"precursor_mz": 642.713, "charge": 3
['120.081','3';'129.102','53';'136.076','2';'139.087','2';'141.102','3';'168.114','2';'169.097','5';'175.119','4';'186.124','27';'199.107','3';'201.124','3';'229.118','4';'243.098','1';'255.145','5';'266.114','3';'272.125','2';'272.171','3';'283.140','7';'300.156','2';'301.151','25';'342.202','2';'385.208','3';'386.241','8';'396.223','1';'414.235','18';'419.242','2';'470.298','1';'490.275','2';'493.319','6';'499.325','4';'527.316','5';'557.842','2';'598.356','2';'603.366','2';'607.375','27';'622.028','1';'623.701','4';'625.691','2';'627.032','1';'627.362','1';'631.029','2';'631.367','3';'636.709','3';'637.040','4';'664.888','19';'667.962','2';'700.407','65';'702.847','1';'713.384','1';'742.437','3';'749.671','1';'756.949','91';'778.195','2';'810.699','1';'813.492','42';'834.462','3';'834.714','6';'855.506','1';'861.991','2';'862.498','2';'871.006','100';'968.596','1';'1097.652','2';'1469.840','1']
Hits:
#1 GKDILADVELLRLAFPR (99%)
Theoretical neutral mass: 1925.1098 Da
Intensity explained: 84%
Species: Akkermansia muciniphila
Order not fixed by the main ion series: L10-R12
Peaks accounted for:
871.006	y15++
756.949	y13++
700.407	y12++
813.492	y14++
607.375	y10++
186.124	b2
301.151	b3
664.888	y11++
414.235	b4
386.241	a4
283.140	b3-H2O
493.319	y8++
527.316	b5
169.097	b2-NH3
255.145	y2-NH3
637.040	precursor-NH3+++
499.325	a5
229.118	int DI
175.119	y1
623.701	y16+++
272.171	y2
201.124	int DI-CO
120.081	Imm-F
742.437	y6-NH3
199.107	b4-NH3++
636.709	precursor-H2O+++
419.242	y3
603.366	y5
342.202	int DIL
862.498	y15-NH3++
557.842	y9++
1097.652	y9-NH3
490.275	y4
598.356	b6
861.991	y15-H2O++
168.114	b2-H2O
300.156	int LAD
396.223	b4-H2O
713.384	b7
968.596	y8-NH3
470.298	int KDIL

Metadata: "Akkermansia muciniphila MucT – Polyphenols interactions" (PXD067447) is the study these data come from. Material from Akkermansia muciniphila ATCC BAA-835 was analysed. Digested with trypsin. Run on Orbitrap Exploris 480, fragmented with HCD.